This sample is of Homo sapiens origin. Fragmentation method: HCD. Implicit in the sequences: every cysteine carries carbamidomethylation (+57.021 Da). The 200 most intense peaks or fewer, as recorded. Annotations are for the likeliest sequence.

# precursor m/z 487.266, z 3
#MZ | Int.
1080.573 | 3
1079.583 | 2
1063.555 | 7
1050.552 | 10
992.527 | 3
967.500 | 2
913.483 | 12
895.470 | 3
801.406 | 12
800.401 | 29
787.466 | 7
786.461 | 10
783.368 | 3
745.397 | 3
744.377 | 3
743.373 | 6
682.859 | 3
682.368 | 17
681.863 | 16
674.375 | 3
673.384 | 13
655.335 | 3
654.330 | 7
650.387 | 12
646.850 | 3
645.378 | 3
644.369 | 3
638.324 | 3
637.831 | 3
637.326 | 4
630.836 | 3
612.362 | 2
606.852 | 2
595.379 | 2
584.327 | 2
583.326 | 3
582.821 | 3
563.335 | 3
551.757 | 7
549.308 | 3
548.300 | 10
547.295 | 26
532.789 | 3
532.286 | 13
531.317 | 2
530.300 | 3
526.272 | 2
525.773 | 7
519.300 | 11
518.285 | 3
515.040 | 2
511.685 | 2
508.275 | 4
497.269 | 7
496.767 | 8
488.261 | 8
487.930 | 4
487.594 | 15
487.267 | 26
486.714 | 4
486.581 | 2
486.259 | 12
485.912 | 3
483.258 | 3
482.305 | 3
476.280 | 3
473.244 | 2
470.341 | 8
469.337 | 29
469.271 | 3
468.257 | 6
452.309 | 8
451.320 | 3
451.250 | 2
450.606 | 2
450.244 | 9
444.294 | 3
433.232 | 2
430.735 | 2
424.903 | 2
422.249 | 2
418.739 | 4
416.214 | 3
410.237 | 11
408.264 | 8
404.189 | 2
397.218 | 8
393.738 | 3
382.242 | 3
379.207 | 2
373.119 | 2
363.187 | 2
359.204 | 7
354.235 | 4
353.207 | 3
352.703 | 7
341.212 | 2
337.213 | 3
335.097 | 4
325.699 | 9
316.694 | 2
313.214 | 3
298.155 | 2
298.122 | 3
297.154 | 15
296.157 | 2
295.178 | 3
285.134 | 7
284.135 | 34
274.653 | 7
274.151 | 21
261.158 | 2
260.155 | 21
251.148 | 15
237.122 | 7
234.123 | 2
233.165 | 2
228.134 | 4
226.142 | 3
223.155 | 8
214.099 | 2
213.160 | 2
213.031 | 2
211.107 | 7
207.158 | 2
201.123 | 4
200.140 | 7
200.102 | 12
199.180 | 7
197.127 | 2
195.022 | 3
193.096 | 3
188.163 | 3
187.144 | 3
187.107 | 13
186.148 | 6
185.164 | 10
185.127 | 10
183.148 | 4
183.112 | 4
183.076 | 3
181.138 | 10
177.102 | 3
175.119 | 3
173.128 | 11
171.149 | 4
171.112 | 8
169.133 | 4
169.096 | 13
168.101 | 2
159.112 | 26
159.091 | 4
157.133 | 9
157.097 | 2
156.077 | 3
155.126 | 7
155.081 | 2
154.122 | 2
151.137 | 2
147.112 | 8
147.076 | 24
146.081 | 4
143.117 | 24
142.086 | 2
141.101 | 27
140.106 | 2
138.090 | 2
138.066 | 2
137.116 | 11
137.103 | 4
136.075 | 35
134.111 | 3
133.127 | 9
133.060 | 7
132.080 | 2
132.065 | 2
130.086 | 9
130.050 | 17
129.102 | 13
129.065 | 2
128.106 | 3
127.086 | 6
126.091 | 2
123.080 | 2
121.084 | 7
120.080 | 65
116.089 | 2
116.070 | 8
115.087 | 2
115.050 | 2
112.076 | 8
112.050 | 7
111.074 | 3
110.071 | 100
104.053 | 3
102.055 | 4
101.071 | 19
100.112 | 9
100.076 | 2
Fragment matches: 110.07: immonium H; 120.08: immonium F; 284.14: y(2); 800.40: y(7); 141.10: a(2); 547.30: b(5); 147.08: y(1); 143.12: IG-CO internal; 274.15: b(5)++; 101.07: immonium Q; 130.05: y(1)-NH3; 682.37: y(12)++ isotope; 681.86: y(12)++; 297.15: b(3); 251.15: LH internal; 169.10: b(2); 532.29: b(10)++; 200.10: AQ internal; 913.48: y(8); 801.41: y(7) isotope; 410.24: b(4); 519.30: a(5); 548.30: b(5) isotope; 185.13: AL internal; 1050.55: y(9); 450.24: y(4)-H2O; 157.13: AL-CO internal; 496.77: b(9)++; 171.11: IG internal; 397.22: y(3); 223.16: LH-CO internal; 121.08: immonium F isotope; 1063.56: b(10); 497.27: b(9)++ isotope; 525.77: y(9)++; 274.65: b(5)++ isotope; 359.20: b(7)++; 743.37: y(6); 468.26: y(4); 111.07: immonium H isotope; 549.31: b(5) 2nd isotope; 992.53: b(9); 532.79: b(10)++ isotope; 744.38: y(6) isotope; 783.37: y(7)-NH3; 382.24: a(4); 379.21: y(3)-H2O; 404.19: GFQA internal; 526.27: y(9)++ isotope; 298.16: b(3) isotope; 451.25: y(4)-H2O isotope; 129.07: y(1)-H2O
Sequence: PAQLHIGFQALHQ
Confidence in the match: very strong, 99%
Modified residues: none | Molecular formula: C67H102N20O17 | Matched intensity: 49% | Source protein: Ubiquitin-like modifier-activating enzyme 1 (UBA1, P22314) | Observed mass: 1458.776 Da